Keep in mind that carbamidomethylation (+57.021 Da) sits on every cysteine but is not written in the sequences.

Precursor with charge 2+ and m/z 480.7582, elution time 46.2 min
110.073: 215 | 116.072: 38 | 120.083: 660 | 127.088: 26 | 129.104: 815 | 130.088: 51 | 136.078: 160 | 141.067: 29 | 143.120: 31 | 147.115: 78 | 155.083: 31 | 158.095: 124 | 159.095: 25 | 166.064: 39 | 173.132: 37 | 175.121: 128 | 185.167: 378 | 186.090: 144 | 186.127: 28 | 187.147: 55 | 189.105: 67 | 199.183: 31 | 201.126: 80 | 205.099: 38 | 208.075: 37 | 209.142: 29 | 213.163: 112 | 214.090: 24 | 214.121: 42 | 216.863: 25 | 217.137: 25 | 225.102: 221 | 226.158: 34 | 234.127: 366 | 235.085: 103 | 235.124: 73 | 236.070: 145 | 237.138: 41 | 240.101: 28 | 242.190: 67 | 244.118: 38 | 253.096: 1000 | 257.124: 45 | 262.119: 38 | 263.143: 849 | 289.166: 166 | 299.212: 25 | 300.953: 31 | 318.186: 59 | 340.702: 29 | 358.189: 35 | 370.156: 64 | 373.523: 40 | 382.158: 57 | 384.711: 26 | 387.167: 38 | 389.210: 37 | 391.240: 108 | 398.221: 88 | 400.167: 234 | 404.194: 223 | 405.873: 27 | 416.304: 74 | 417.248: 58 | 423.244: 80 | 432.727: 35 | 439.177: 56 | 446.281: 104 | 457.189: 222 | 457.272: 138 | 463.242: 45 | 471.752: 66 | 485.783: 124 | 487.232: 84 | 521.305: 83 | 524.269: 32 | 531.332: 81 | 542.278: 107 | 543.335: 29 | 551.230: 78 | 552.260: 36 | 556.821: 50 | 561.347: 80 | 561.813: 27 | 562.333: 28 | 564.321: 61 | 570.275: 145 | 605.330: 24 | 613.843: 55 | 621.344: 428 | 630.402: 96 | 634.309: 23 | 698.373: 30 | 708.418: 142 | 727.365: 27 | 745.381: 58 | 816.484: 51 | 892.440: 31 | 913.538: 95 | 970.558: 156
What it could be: {"DHFGIKPF": "99%"}
Explained intensity: 43%; Peptide ends: one end was not made by the enzyme; Residues the ladder does not order: none
Ions assigned: 253.096 -> b(2), 263.143 -> y(2), 120.083 -> immonium F, 400.167 -> b(3), 457.189 -> b(4), 225.102 -> a(2), 110.073 -> immonium H, 570.275 -> b(5), 708.418 -> y(6), 391.240 -> y(3), 542.278 -> a(5), 446.281 -> int FGIK, 235.085 -> b(2)-H2O, 398.221 -> b(7)++, 423.244 -> y(7)++, 561.347 -> y(5), 471.752 -> p-H2O++, 318.186 -> int FGI, 382.158 -> b(3)-H2O, 439.177 -> b(4)-H2O, 389.210 -> b(7)-H2O++, 552.260 -> b(5)-H2O, 698.373 -> b(6), 299.212 -> int GIK

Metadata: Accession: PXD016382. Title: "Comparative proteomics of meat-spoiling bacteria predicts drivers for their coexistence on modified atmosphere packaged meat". Sample details: material: bacterial cells; medium: meat simulation medium; time: exponential growth phase. The proteins underwent trypsin digestion. Instrument and fragmentation method: Q Exactive HF-X, HCD.